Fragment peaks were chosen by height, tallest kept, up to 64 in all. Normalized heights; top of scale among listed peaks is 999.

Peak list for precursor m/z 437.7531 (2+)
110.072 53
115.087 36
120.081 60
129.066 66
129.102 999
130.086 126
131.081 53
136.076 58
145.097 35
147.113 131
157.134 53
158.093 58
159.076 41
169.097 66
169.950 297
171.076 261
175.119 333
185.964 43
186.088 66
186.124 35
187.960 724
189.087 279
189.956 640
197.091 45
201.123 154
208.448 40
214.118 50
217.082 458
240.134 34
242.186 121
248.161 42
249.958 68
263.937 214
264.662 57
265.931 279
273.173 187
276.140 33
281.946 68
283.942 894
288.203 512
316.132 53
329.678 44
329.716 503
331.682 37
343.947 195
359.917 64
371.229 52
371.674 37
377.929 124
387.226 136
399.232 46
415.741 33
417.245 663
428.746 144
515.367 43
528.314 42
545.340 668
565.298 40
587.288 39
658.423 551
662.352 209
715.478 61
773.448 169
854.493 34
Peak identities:
175.12: y1
288.20: y2
417.25: y3
545.34: y4
273.17: y4^2
658.42: y5
329.72: y5^2
773.45: y6
387.23: y6^2
217.08: b2
158.09: y1-NH3
399.23: y3-H2O
528.31: y4-NH3
264.66: y4-NH3^2
189.09: a2
428.75: parent-H2O^2
242.19: int(LK)
371.23: int(LKE)
Leading candidate: TDLKELR (99%)
Elemental formula: C37H67N11O13; Monoisotopic mass: 873.4920 Da; Mass error: -0.4 ppm; Measured neutral mass: 873.492 Da

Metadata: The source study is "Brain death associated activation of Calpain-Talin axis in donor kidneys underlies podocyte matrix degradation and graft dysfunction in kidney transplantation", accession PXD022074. The material is from Homo sapiens. Sample details: run type: fraction series; material: kidney cortex biopsy, pooled; fraction: gel slice 06. Enzyme: trypsin. The instrument used was Q Exactive HF.